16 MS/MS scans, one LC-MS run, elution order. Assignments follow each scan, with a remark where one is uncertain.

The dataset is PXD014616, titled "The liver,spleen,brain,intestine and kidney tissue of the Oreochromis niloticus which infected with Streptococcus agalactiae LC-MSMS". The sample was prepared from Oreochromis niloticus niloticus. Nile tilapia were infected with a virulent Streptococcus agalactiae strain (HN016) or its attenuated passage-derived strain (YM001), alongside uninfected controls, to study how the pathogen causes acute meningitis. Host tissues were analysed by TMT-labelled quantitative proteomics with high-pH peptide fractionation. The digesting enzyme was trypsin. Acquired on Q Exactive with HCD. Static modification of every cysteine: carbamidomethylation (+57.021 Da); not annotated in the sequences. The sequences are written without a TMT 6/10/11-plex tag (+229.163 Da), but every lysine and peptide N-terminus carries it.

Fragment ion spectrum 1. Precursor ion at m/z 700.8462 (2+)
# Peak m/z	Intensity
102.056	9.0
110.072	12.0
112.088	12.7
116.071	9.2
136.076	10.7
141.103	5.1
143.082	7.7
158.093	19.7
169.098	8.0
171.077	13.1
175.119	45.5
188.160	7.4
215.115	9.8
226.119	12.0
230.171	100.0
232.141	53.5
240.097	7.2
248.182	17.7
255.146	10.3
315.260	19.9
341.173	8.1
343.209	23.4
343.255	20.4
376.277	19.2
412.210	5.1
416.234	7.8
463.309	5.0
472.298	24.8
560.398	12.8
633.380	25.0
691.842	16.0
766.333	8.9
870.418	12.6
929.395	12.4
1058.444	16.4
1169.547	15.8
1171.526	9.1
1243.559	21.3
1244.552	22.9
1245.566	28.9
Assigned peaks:
- 175.119: y1+
- 232.141: y2+
- 766.333: y8+
- 929.395: y9+
- 1058.444: y10+
- 343.255: b1+
- 472.298: b2+
- 1169.547: b9+
- 158.093: y1-NH3+
- 215.115: y2-NH3+
- 315.260: a1+
- 691.842: precursor-H2O++
- 102.056: imm. E
- 112.088: imm. R-NH3
- 136.076: imm. Y
- 230.171: tag ion
Putative peptide: LEYSGSSSEGR
How sure: firm
Molecular formula: C55[13C]4H94N15[15N]O23
Mass error: -0.3 ppm
Matched intensity: 56%
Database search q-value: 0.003
Taxon: Oreochromis niloticus
Observed mass: 1399.678 Da
Specificity: one end was not made by the enzyme

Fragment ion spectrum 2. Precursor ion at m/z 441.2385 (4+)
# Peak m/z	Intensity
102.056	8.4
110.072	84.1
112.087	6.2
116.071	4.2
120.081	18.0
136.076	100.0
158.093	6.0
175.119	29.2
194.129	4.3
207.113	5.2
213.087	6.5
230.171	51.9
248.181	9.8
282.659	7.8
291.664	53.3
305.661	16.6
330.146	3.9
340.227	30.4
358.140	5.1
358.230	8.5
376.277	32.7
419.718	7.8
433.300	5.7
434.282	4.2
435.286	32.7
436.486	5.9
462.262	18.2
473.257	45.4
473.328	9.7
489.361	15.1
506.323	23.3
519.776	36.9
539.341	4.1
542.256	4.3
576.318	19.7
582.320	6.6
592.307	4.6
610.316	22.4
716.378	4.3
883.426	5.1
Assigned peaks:
- 175.119: y1+
- 340.227: y3++
- 462.262: y5++
- 519.776: y6++
- 576.318: y7++
- 358.230: b1+
- 473.257: b2+
- 610.316: b3+
- 305.661: b3++
- 419.718: b5++
- 158.093: y1-NH3+
- 592.307: b3-H2O+
- 582.320: a3+
- 436.486: precursor-H2O++++
- 102.056: imm. E
- 110.072: imm. H
- 112.087: imm. R-NH3
- 120.081: imm. F
- 230.171: tag ion
Putative peptide: QDHIDEDFKR isolated at M+1
How sure: firm
Molecular formula: C71[13C]8H123N19[15N]2O24
Matched intensity: 56%
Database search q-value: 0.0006
Taxon: Oreochromis niloticus
Observed mass: 1760.925 Da (M+1 peak)

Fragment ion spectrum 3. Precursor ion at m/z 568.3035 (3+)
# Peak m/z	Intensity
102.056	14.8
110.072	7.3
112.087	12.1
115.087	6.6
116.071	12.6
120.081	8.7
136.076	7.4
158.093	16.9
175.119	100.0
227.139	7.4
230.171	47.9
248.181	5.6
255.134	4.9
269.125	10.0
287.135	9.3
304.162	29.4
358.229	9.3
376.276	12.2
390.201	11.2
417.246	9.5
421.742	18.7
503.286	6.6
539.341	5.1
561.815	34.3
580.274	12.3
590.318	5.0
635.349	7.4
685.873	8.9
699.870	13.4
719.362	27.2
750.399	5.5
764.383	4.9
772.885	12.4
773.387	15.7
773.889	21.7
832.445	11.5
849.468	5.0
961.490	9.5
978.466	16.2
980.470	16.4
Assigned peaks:
- 175.119: y1+
- 304.162: y2+
- 580.274: y4+
- 358.229: b1+
- 561.815: b5++
- 635.349: b6++
- 699.870: b7++
- 158.093: y1-NH3+
- 287.135: y2-NH3+
- 102.056: imm. E
- 112.087: imm. R-NH3
- 120.081: imm. F
- 136.076: imm. Y
- 230.171: tag ion
Putative peptide: QKEYDFEER isolated at M+1
How sure: firm
Molecular formula: C70[13C]8H118N16[15N]2O24
Matched intensity: 54%
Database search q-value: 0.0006
Taxon: Oreochromis niloticus
Observed mass: 1701.889 Da (M+1 peak)

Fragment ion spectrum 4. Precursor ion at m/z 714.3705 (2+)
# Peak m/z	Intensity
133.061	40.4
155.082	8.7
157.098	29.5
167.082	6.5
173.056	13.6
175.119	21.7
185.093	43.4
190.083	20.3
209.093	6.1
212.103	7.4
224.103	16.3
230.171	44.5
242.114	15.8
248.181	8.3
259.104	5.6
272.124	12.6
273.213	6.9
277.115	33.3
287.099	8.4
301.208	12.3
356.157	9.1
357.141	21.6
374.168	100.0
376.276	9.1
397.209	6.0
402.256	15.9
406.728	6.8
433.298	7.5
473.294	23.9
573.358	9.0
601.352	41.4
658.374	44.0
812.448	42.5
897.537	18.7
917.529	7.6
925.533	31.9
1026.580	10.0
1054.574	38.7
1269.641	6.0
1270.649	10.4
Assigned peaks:
- 133.061: y1+
- 190.083: y2+
- 277.115: y3+
- 374.168: y4+
- 301.208: b1+
- 402.256: b2+
- 473.294: b3+
- 601.352: b4+
- 658.374: b5+
- 812.448: b7+
- 925.533: b8+
- 1054.574: b9+
- 173.056: y2-NH3+
- 259.104: y3-H2O+
- 356.157: y4-H2O+
- 357.141: y4-NH3+
- 273.213: a1+
- 573.358: a4+
- 897.537: a8+
- 1026.580: a9+
- 155.082: internal-GP
- 157.098: internal-PS-CO
- 167.082: internal-PS-H2O
- 185.093: internal-PS
- 212.103: internal-GPG
- 224.103: internal-PSG-H2O
- 242.114: internal-PSG
- 397.209: internal-PGLE
- 230.171: tag ion
Putative peptide: ATAQGPGLEPSGN
How sure: firm
Molecular formula: C57[13C]4H99N16[15N]O22
Mass error: +0.7 ppm
Matched intensity: 87%
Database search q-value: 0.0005
Taxon: Oreochromis niloticus
Observed mass: 1426.726 Da
Specificity: one end was not made by the enzyme

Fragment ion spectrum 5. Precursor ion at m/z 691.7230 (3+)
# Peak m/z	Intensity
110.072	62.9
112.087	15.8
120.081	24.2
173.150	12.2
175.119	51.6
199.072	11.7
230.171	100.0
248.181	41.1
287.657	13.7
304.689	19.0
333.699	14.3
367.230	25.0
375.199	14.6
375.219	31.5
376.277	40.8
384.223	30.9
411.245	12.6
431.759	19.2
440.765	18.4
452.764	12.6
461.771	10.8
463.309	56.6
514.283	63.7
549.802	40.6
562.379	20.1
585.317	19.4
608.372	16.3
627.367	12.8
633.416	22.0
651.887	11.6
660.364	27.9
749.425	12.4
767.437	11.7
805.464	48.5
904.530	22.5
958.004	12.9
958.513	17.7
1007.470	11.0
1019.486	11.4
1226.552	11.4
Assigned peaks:
- 175.119: y1+
- 287.657: y4++
- 367.230: b1+
- 608.372: b4+
- 304.689: b4++
- 411.245: b6++
- 461.771: b7++
- 749.425: b12++
- 1019.486: y8-NH3+
- 904.530: b7-H2O+
- 452.764: b7-H2O++
- 110.072: imm. H
- 112.087: imm. R-NH3
- 120.081: imm. F
- 230.171: tag ion
Putative peptide: HLGAVNTITFVDENRR isolated at M+2
How sure: tentative
Observed mass: 2072.147 Da (M+2 peak)

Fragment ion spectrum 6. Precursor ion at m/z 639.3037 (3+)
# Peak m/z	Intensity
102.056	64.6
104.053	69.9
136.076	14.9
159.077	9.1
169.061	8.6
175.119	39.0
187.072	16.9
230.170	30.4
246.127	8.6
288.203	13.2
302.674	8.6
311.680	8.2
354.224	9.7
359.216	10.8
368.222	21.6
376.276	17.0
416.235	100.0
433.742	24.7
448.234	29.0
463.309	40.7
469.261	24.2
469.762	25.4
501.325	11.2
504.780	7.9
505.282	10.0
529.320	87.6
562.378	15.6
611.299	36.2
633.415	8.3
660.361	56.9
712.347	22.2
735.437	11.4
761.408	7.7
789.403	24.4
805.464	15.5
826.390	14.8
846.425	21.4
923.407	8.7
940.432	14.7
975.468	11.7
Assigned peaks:
- 175.119: y1+
- 288.203: y2+
- 448.234: y3+
- 611.299: y4+
- 712.347: y5+
- 826.390: y6+
- 940.432: y7+
- 416.235: b2+
- 529.320: b3+
- 660.361: b4+
- 789.403: b5+
- 846.425: b6+
- 975.468: b7+
- 923.407: y7-NH3+
- 501.325: a3+
- 761.408: a5+
- 159.077: internal-EG-CO
- 169.061: internal-EG-H2O
- 187.072: internal-EG
- 102.056: imm. E
- 104.053: imm. M
- 136.076: imm. Y
- 230.170: tag ion
Putative peptide: ADIMEGENNTYCIR isolated at M+1
How sure: firm
Molecular formula: C76[13C]4H128N21[15N]O28S2
Matched intensity: 73%
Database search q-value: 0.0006
Taxon: Oreochromis niloticus
Observed mass: 1914.889 Da (M+1 peak)

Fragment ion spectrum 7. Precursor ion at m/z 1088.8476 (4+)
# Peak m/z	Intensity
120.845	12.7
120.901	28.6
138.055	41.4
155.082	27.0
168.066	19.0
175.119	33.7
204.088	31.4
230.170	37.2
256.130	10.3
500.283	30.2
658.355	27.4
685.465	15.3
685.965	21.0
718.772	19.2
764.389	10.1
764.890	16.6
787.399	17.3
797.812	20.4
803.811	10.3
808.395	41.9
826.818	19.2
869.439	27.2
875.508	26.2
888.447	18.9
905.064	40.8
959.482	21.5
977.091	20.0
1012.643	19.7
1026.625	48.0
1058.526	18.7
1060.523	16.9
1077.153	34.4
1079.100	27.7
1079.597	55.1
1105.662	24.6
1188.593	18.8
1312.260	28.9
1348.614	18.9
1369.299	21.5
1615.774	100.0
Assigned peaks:
- 175.119: y1+
- 500.283: y4+
- 658.355: y6+
- 787.399: y7+
- 888.447: y8+
- 959.482: y9+
- 1060.523: y10+
- 1188.593: y11+
- 1348.614: y12+
- 1615.774: y15+
- 808.395: y15++
- 1012.643: b6+
- 685.465: b7++
- 905.064: b12++
- 977.091: b14++
- 1026.625: b15++
- 1077.153: b16++
- 1105.662: b17++
- 1312.260: b21++
- 155.082: internal-PG
- 256.130: internal-TGP
- 230.170: tag ion
- 685.965: b7++ M+1
Putative peptide: TKPGGIKPGAVN[+0.9840]SGVTGPTSQIPGLCQTATESAPVER isolated at M+1
How sure: good
Molecular formula: C179[13C]12H319N48[15N]3O61S
Matched intensity: 62%
Taxon: Oreochromis niloticus
Observed mass: 4351.361 Da (M+1 peak)

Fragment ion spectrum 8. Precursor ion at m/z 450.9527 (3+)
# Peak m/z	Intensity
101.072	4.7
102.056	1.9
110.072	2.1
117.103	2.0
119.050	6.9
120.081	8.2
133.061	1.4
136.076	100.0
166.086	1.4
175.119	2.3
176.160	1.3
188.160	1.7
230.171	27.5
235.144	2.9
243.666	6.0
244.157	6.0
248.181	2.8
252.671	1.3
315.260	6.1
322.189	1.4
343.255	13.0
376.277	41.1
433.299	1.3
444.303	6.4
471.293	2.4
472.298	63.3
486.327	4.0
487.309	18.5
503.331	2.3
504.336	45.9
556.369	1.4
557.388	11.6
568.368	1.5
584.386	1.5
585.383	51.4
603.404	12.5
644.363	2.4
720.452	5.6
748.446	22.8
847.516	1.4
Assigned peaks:
- 376.277: y1+
- 504.336: y2+
- 252.671: y2++
- 603.404: y3+
- 343.255: b1+
- 472.298: b2+
- 585.383: b3+
- 748.446: b4+
- 847.516: b5+
- 486.327: y2-H2O+
- 487.309: y2-NH3+
- 244.157: y2-NH3++
- 315.260: a1+
- 444.303: a2+
- 557.388: a3+
- 720.452: a4+
- 101.072: imm. Q
- 102.056: imm. E
- 136.076: imm. Y
- 230.171: tag ion
Putative peptide: IEIYVQK
How sure: firm
Molecular formula: C58[13C]8H109N11[15N]2O16
Mass error: +2.8 ppm
Matched intensity: 89%
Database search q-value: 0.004
Observed mass: 1349.836 Da
Specificity: one end was not made by the enzyme

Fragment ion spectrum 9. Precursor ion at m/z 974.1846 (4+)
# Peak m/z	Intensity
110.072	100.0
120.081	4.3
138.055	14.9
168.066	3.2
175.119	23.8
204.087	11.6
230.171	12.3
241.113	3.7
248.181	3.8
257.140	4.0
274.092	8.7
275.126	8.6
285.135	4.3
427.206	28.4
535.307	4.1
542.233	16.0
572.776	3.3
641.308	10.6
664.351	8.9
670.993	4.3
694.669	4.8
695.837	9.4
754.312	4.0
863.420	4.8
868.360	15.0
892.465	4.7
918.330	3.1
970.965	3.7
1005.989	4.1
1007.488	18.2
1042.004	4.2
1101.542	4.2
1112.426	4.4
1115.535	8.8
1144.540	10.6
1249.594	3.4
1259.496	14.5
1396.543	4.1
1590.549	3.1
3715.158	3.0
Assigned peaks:
- 175.119: y1+
- 427.206: y3+
- 542.233: y4+
- 754.312: y6+
- 868.360: y7+
- 1112.426: y9+
- 1259.496: y10+
- 1396.543: y11+
- 535.307: b3+
- 664.351: b4+
- 892.465: b6+
- 1007.488: b7+
- 1144.540: b8+
- 572.776: b8++
- 641.308: b9++
- 863.420: b13++
- 1005.989: b16++
- 670.993: b16+++
- 694.669: b17+++
- 257.140: internal-FH-CO
- 275.126: internal-HH
- 285.135: internal-FH
- 110.072: imm. H
- 120.081: imm. F
- 230.171: tag ion
Putative peptide: SFAELDDHHHLGHVDAAFHMHFEDNPDDHDR isolated at M+1
How sure: firm
Molecular formula: C166[13C]4H235N50[15N]O54S
Matched intensity: 78%
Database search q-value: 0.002
Taxon: Oreochromis niloticus
Observed mass: 3892.709 Da (M+1 peak)

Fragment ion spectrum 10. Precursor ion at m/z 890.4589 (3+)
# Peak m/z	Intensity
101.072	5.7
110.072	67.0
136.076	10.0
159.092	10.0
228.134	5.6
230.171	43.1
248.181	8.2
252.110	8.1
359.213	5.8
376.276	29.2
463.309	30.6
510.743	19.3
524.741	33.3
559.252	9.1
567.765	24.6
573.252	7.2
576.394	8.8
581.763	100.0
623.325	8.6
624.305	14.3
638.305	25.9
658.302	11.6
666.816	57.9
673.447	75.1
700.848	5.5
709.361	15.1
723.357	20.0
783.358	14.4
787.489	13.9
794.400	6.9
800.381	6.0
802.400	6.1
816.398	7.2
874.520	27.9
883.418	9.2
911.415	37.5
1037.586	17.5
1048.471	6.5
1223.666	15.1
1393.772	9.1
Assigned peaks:
- 376.276: y1+
- 463.309: y2+
- 576.394: y3+
- 673.447: y4+
- 787.489: y5+
- 874.520: y6+
- 1037.586: y7+
- 1223.666: y8+
- 1393.772: y10+
- 359.213: b1+
- 623.325: b3+
- 783.358: b4+
- 911.415: b5+
- 1048.471: b6+
- 524.741: b6++
- 581.763: b7++
- 638.305: b8++
- 666.816: b9++
- 723.357: b10++
- 816.398: b11++
- 573.252: b7-NH3++
- 658.302: b9-NH3++
- 883.418: a5+
- 228.134: internal-NI
- 252.110: internal-HN
- 101.072: imm. Q
- 110.072: imm. H
- 136.076: imm. Y
- 159.092: imm. W
- 230.171: tag ion
Putative peptide: ETYCQHNIGIWYSNPLSK isolated at M+1
How sure: firm
Molecular formula: C115[13C]8H184N28[15N]2O34S
Matched intensity: 86%
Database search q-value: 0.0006
Taxon: Oreochromis niloticus
Observed mass: 2668.355 Da (M+1 peak)

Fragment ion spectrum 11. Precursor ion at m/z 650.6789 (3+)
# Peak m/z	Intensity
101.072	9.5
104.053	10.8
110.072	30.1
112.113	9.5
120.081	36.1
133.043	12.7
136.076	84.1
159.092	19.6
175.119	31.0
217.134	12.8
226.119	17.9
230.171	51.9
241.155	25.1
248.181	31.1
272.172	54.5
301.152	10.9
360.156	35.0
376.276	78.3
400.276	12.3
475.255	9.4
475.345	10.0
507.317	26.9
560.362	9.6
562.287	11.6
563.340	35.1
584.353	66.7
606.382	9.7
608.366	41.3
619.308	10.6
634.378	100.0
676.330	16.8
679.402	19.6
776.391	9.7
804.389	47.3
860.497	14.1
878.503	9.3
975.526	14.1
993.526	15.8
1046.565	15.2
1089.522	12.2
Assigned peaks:
- 175.119: y1+
- 584.353: y5+
- 860.497: y7+
- 975.526: y8+
- 1046.565: y9+
- 475.255: b2+
- 562.287: b3+
- 619.308: b4+
- 676.330: b5+
- 804.389: b6+
- 1089.522: b9+
- 776.391: a6+
- 101.072: imm. Q
- 104.053: imm. M
- 136.076: imm. Y
- 230.171: tag ion
Putative peptide: NMSGGQVADYIPQLAR isolated at M+1
How sure: firm
Molecular formula: C81[13C]4H138N23[15N]O26S
Matched intensity: 38%
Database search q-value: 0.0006
Taxon: Oreochromis niloticus
Observed mass: 1949.015 Da (M+1 peak)

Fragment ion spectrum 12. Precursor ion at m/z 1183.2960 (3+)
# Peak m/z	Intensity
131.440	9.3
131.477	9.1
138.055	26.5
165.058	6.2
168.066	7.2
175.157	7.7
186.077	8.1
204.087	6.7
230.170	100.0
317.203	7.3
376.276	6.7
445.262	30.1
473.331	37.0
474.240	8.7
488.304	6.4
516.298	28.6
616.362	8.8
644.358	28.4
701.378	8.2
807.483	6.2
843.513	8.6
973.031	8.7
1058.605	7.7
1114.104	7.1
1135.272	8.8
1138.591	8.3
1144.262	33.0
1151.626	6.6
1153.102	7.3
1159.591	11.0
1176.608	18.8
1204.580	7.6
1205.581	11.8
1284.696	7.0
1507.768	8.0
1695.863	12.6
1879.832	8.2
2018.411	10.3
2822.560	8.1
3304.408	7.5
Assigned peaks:
- 473.331: y2+
- 843.513: y5+
- 317.203: b1+
- 445.262: b2+
- 516.298: b3+
- 644.358: b4+
- 701.378: b5+
- 1204.580: b9+
- 973.031: b14++
- 488.304: a3+
- 616.362: a4+
- 230.170: tag ion
- 1205.581: b9+ M+1
Putative peptide: SQAQGPYQDVGNIKEEEEEIQLEKP isolated at M+2
How sure: good
Molecular formula: C146[13C]12H252N35[15N]3O53
Matched intensity: 52%
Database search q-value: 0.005
Taxon: Oreochromis niloticus
Observed mass: 3546.866 Da (M+2 peak)

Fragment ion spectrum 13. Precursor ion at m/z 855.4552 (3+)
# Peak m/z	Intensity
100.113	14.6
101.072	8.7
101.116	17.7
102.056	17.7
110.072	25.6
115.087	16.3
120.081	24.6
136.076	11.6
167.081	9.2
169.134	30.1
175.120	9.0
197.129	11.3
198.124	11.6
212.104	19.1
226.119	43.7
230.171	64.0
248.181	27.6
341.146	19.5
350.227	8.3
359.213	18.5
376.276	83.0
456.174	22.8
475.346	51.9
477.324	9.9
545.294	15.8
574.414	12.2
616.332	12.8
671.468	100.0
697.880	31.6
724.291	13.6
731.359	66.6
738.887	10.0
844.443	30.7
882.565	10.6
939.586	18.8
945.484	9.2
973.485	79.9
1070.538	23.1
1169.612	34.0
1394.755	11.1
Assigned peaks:
- 376.276: y1+
- 475.346: y2+
- 574.414: y3+
- 671.468: y4+
- 882.565: y6+
- 939.586: y7+
- 1394.755: y11+
- 697.880: y11++
- 359.213: b1+
- 545.294: b2+
- 616.332: b3+
- 731.359: b4+
- 844.443: b5+
- 973.485: b6+
- 1070.538: b7+
- 1169.612: b8+
- 169.134: internal-PV-CO
- 197.129: internal-PV
- 198.124: internal-PQ-CO
- 212.104: internal-PN
- 226.119: internal-PQ
- 341.146: internal-PQD
- 456.174: internal-PQDD
- 101.072: imm. Q
- 102.056: imm. E
- 230.171: tag ion
Putative peptide: EWADLEPVPQDDGPNPVVK isolated at M+1
How sure: firm
Molecular formula: C110[13C]8H181N25[15N]2O36
Matched intensity: 80%
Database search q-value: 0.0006
Taxon: Oreochromis niloticus
Observed mass: 2563.344 Da (M+1 peak)

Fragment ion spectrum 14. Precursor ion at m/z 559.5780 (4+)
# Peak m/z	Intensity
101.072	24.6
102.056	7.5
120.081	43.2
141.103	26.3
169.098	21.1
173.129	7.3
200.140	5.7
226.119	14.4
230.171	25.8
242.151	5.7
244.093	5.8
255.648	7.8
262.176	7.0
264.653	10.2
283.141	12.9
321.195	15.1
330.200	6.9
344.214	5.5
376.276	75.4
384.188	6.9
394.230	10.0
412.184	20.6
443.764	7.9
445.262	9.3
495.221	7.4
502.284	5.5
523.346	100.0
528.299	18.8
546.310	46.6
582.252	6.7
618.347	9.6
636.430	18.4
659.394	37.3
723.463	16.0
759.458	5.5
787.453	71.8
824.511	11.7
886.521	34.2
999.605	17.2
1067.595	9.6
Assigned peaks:
- 376.276: y1+
- 523.346: y2+
- 262.176: y2++
- 636.430: y3+
- 723.463: y4+
- 824.511: y5+
- 1067.595: y8+
- 618.347: y10++
- 344.214: b1+
- 445.262: b2+
- 546.310: b3+
- 659.394: b4+
- 787.453: b5+
- 886.521: b6+
- 999.605: b7+
- 528.299: b3-H2O+
- 759.458: a5+
- 141.103: internal-PA-CO
- 169.098: internal-PA
- 226.119: internal-PAG
- 242.151: internal-IQ
- 244.093: internal-GGE
- 283.141: internal-PAGG
- 412.184: internal-PAGGE
- 101.072: imm. Q
- 102.056: imm. E
- 120.081: imm. F
- 230.171: tag ion
Putative peptide: NTTIQVLPAGGETSLFK isolated at M+1
How sure: firm
Molecular formula: C95[13C]8H170N22[15N]2O30
Matched intensity: 88%
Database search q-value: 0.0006
Taxon: Oreochromis niloticus
Observed mass: 2234.283 Da (M+1 peak)

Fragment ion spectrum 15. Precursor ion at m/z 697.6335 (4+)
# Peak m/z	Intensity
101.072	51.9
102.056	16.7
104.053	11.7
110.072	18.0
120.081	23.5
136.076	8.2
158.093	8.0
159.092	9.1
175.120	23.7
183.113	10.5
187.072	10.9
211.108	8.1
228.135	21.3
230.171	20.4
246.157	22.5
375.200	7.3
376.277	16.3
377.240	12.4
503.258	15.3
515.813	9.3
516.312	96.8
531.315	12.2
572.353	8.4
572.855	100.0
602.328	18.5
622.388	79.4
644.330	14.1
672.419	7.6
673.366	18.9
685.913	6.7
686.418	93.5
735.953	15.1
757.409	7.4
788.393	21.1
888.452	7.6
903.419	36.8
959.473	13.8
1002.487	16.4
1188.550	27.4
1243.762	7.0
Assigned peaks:
- 175.120: y1+
- 246.157: y2+
- 375.200: y3+
- 503.258: y4+
- 602.328: y5+
- 673.366: y6+
- 788.393: y7+
- 903.419: y8+
- 1002.487: y9+
- 1188.550: y11+
- 516.312: b5++
- 572.855: b6++
- 1243.762: b7+
- 622.388: b7++
- 686.418: b8++
- 735.953: b9++
- 158.093: y1-NH3+
- 187.072: internal-GE
- 228.135: internal-VQ
- 101.072: imm. Q
- 102.056: imm. E
- 230.171: tag ion
Putative peptide: KLESDLVQVQGEVDDAVQEAR isolated at M+1
How sure: firm
Molecular formula: C113[13C]8H202N30[15N]2O42
Matched intensity: 78%
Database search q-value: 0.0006
Observed mass: 2786.505 Da (M+1 peak)

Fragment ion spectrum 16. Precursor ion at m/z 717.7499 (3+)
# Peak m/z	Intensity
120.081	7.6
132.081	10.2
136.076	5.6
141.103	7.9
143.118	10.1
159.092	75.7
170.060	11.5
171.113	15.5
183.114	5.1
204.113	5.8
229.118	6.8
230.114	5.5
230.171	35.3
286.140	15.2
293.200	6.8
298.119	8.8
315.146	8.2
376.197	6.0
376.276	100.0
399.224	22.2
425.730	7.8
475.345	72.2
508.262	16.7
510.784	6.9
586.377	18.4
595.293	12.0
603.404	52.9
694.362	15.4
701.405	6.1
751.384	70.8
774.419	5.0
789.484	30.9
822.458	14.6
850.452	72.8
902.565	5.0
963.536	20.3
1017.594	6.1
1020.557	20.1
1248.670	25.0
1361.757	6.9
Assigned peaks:
- 376.276: y1+
- 475.345: y2+
- 603.404: y3+
- 789.484: y4+
- 902.565: y5+
- 1017.594: y6+
- 508.262: b2+
- 595.293: b3+
- 694.362: b4+
- 751.384: b5+
- 850.452: b6+
- 963.536: b7+
- 1020.557: b8+
- 1248.670: b10+
- 1361.757: b11+
- 586.377: y3-NH3+
- 822.458: a6+
- 143.118: internal-IG-CO
- 171.113: internal-IG
- 229.118: internal-LD
- 286.140: internal-GLD
- 315.146: internal-WQ
- 399.224: internal-IGLD
- 136.076: imm. Y
- 159.092: imm. W
- 230.171: tag ion
Putative peptide: YDSVGVIGLDLWQVK isolated at M+1
How sure: firm
Molecular formula: C95[13C]8H162N20[15N]2O27
Matched intensity: 88%
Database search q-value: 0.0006
Taxon: Oreochromis niloticus
Observed mass: 2150.228 Da (M+1 peak)